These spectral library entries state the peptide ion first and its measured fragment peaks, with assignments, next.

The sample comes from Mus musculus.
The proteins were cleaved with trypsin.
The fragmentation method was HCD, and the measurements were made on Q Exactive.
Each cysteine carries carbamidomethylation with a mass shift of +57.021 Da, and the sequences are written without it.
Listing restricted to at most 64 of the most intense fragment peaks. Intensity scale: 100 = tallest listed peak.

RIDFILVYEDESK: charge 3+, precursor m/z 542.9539
120.081	33	immonium F
120.873	3	?
127.086	5	b2-NH3²⁺
127.274	4	?
129.102	23	y1-H2O
130.087	4	y1-NH3
131.963	4	?
136.068	3	?
136.076	40	immonium Y
147.113	25	y1
155.600	4	?
159.091	10	?
173.129	5	?
185.166	7	LV-CO internal
187.108	8	?
187.145	9	?
189.088	7	?
213.161	6	LV internal
228.031	5	?
231.223	6	?
234.145	26	y2
235.107	6	?
235.145	11	VY-CO internal
260.887	5	?
263.139	7	VY internal
267.116	9	?
283.050	98	?
284.143	8	?
295.145	9	?
331.233	8	?
335.180	6	?
345.175	10	y3-H2O
385.219	35	b3
411.177	6	?
442.922	7	?
478.211	21	y4
520.275	14	?
532.289	76	b4
537.180	7	YEDE internal
569.407	19	?
593.367	12	?
607.258	13	y5
617.378	14	a5
645.373	100	b5
667.342	13	?
730.466	13	a6
758.453	74	b6
770.322	76	y6
790.757	7	?
793.298	6	?
808.468	12	?
857.512	9	?
867.462	8	?
869.389	30	y7
979.062	7	?
982.474	9	y8
1050.285	7	?
1117.261	7	?
Estimated probability: 99%

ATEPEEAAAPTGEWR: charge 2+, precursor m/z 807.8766
149.099	7	?
155.082	9	b2-H2O
175.119	8	y1
179.795	9	?
182.856	8	?
189.135	7	?
227.102	22	EP internal
236.541	10	?
287.135	17	?
290.074	9	?
356.146	23	EPE internal
394.828	11	?
427.183	13	PEEA internal
657.304	23	y12²⁺
721.969	12	?
745.361	100	y6
745.814	14	?
770.331	12	?
816.400	65	y7
887.441	55	y8
888.431	20	?
958.476	53	y9
1087.516	16	y10
1217.611	13	?
1313.612	25	y12
Estimated probability: 99%

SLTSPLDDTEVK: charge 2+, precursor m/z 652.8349
92.301	7	?
101.071	6	?
101.831	2	?
102.056	2	immonium E
110.072	2	?
120.081	4	?
129.103	10	y1-H2O
130.086	2	y1-NH3
131.118	5	?
136.076	2	?
143.082	2	?
147.113	12	y1
152.057	2	?
161.092	7	TS-CO internal
171.077	14	TS-H2O internal
173.129	100	a2
173.144	2	?
175.120	2	?
183.113	2	b2-H2O
183.149	4	PL-CO internal
185.091	2	SP internal
187.072	5	?
189.087	7	TS internal
197.129	2	LT-H2O internal
201.124	47	b2
211.145	2	PL internal
215.139	2	LT internal
216.099	3	?
242.150	8	?
246.182	8	y2
256.166	2	?
261.155	2	?
284.161	15	b3-H2O
300.155	5	?
302.139	2	?
302.169	12	b3
326.172	8	PLD internal
343.198	3	?
353.181	7	?
371.193	13	b4-H2O
375.225	3	y3
441.197	2	PLDD internal
458.735	43	y8²⁺
476.272	8	y4
502.252	6	y9²⁺
521.760	2	?
534.763	3	?
591.295	9	y5
635.328	3	?
643.827	2	parent-H2O²⁺
644.325	2	parent-NH3²⁺
671.289	7	PLDDTE internal
706.327	15	y6
758.320	2	?
770.357	3	?
804.408	5	?
819.407	9	y7
859.366	2	?
905.453	8	?
916.462	69	y8
949.480	5	?
1003.494	30	y9
1062.569	8	?
1104.543	30	y10
Estimated probability: 99%